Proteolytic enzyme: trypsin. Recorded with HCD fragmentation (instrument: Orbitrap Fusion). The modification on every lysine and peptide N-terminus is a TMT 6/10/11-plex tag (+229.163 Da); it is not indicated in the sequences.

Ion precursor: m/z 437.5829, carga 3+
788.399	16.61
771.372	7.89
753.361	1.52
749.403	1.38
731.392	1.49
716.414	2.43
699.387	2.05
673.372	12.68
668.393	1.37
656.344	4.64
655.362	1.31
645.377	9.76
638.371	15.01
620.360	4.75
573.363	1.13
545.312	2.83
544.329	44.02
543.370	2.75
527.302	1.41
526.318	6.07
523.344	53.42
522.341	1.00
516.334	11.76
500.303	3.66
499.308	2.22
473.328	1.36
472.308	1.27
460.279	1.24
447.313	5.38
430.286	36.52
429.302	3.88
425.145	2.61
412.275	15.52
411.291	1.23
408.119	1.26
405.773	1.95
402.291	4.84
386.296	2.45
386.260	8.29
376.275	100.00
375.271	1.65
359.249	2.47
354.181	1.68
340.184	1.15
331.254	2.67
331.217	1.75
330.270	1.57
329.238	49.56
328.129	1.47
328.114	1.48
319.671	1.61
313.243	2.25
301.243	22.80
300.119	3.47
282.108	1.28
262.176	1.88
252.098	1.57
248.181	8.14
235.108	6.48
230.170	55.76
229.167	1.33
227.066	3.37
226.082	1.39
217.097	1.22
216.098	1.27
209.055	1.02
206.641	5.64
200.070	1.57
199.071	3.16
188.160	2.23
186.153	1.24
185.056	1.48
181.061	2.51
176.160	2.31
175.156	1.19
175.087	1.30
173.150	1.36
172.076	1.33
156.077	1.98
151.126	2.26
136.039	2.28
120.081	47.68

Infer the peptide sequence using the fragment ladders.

Precursor m/z 437.5829 at 3+ works out to 1309.727 Da neutral mass.

y series | from C-terminus | start H2O + H+ (19.018):
y1 376.275: +357.257 = K(+229.16)
y2 523.344: +147.069 = F
y3 638.371: +115.027 = D
Going from the last y ion to the whole peptide (MH+): 672.36 = an unread stretch

From a start of one proton (1.007), the b ions read from the N-terminal end:
b1 329.238: +328.231 = V with the terminal +229.16
b2 430.286: +101.048 = T
b3 544.329: +114.043 = N
b4 673.372: +129.043 = E
b5 788.399: +115.027 = D
Subtracting water and the last b ion from MH+: 504.32 = a gap (could be F + K(+229.16), in either order)

Match: VTNEDFK, calculated mass 1309.728 Da.

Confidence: very strong, 99%
Fragment ions: {"y1": 376.275, "y2": 523.344, "y2²⁺": 262.176, "y3": 638.371, "b1": 329.238, "b2": 430.286, "b3": 544.329, "b4": 673.372, "b5": 788.399, "y1-NH3": 359.249, "y3-H2O": 620.360, "y4-H2O": 749.403, "b2-H2O": 412.275, "b3-H2O": 526.318, "b3-NH3": 527.302, "b4-H2O": 655.362, "b4-NH3": 656.344, "b5-NH3": 771.372, "a1": 301.243, "a2": 402.291, "a3": 516.334, "a4": 645.377, "internal TN": 216.098, "F immonium": 120.081, "intact tag": 230.170}